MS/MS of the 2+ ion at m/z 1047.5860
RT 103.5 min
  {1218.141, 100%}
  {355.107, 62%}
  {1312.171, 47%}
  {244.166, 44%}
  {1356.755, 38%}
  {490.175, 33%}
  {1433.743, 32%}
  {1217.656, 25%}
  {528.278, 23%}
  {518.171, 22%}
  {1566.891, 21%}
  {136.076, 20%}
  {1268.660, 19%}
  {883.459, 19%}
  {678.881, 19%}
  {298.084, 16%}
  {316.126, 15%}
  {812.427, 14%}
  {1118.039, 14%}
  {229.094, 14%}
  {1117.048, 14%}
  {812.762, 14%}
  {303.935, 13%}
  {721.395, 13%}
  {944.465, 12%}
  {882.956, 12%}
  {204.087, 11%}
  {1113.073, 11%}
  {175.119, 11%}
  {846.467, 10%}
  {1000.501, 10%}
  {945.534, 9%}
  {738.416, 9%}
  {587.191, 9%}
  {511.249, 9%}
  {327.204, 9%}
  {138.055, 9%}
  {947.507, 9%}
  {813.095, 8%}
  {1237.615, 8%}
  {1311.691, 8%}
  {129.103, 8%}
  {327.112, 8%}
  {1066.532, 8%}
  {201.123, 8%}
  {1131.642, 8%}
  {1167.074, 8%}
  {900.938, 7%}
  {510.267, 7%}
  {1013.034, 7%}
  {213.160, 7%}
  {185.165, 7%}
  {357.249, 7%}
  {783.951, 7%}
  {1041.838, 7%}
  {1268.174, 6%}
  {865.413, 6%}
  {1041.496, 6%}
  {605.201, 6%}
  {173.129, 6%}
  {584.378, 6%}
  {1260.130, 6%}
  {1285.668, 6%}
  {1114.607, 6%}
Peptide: LVNNSPLPQSVVFDVQIPK (confidence 99%)
Chemical formula: C96H156N24O28; Mass error: +2.6 ppm; Share of listed intensity explained: 29%; Bonds covered: 10 of 18; From protein: Inter-alpha-trypsin inhibitor heavy chain H2 (Itih2, Q61703); Residues whose order the peaks leave open: L1-V2, N4-S5, P6-L7, P8-Q9, S10-V11, F13-D14, V15-Q16, P18-K19
Explained peaks: 244.166 y2; 357.249 y3; 584.378 y5; 846.467 y7; 945.534 y8; 1131.642 y10; 1356.755 y12; 678.881 y12(2+); 1566.891 y14; 783.951 y14(2+); 213.160 b2; 327.204 b3; 528.278 b5; 738.416 b7; 129.103 y1-H2O; 1114.607 y10-NH3; 510.267 b5-H2O; 511.249 b5-NH3; 721.395 b7-NH3; 185.165 a2; 316.126 int. NNS

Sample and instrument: organism=Mus musculus. Sample details: genotype: wild type; health: healthy. Cleavage enzyme: trypsin. Spectra from Q Exactive HF-X, fragmentation method HCD.